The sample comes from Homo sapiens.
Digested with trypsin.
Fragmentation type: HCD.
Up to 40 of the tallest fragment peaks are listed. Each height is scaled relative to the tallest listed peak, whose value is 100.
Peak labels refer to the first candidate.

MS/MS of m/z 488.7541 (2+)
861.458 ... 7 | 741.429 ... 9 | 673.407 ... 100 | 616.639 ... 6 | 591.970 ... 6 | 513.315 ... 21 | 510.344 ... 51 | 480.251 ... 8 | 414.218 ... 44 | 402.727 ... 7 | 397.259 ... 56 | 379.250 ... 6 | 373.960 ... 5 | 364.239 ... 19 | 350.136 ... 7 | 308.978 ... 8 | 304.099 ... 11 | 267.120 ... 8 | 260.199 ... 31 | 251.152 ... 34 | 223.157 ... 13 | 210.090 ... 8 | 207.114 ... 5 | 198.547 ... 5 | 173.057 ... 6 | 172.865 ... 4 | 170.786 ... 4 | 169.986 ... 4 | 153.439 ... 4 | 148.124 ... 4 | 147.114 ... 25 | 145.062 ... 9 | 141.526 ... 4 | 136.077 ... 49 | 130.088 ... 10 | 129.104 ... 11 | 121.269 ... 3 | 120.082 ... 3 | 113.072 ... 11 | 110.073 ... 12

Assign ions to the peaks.
  673.41 y_5
  397.26 y_3
  510.34 y_4
  136.08 imm. Y
  414.22 internal YLH
  251.15 internal LH
  260.20 y_2
  147.11 y_1
  364.24 internal LHL
  223.16 internal LH-CO
  110.07 imm. H
  304.10 b_3
  129.10 y_1-H2O
  130.09 y_1-NH3
  145.06 a_2
  402.73 y_6++
  379.25 y_3-H2O
  173.06 b_2

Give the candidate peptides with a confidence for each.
{"N[Deamidated]GMYLHLK": "99%"}

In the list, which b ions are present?
b2 and b3.

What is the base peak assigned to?
The identity of the m/z 673.407 peak is y_5: the last 5 residues (YLHLK), charge 1+.